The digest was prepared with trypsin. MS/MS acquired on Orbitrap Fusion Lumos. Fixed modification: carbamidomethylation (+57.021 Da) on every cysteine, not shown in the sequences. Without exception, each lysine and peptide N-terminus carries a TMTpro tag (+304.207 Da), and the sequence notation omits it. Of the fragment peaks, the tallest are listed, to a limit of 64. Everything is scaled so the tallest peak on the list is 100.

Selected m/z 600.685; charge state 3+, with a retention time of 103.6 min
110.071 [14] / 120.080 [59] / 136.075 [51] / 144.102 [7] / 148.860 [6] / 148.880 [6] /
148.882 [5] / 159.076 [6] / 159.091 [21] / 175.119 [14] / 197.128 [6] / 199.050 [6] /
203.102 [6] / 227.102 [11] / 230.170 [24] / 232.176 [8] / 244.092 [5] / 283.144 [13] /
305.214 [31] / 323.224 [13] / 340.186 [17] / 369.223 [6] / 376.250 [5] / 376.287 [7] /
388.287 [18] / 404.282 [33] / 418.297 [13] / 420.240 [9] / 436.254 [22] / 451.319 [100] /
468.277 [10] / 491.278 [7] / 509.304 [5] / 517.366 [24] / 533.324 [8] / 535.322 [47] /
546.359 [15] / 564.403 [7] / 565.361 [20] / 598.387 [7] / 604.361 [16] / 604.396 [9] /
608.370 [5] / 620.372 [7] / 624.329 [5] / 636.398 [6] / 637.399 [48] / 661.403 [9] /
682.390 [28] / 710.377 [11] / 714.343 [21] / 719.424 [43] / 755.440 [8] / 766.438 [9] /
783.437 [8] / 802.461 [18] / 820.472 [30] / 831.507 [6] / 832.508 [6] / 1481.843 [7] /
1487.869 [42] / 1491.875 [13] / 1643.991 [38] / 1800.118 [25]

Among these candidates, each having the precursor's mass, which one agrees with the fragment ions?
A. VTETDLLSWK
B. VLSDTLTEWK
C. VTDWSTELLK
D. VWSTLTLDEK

B, VLSDTLTEWK. Series b and y, matched ions: 4 for A, 8 for B, 3 for C and 2 for D.

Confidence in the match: 0.99
Peaks accounted for:
ion	m/z
y1	451.319
y2	637.399
y3	766.438
b1	404.282
b2	517.366
b3	604.396
b4	719.424
b5	820.472
y2-NH3	620.372
b5-H2O	802.461
a1	376.287
imm(W)	159.091
cleaved tag	305.214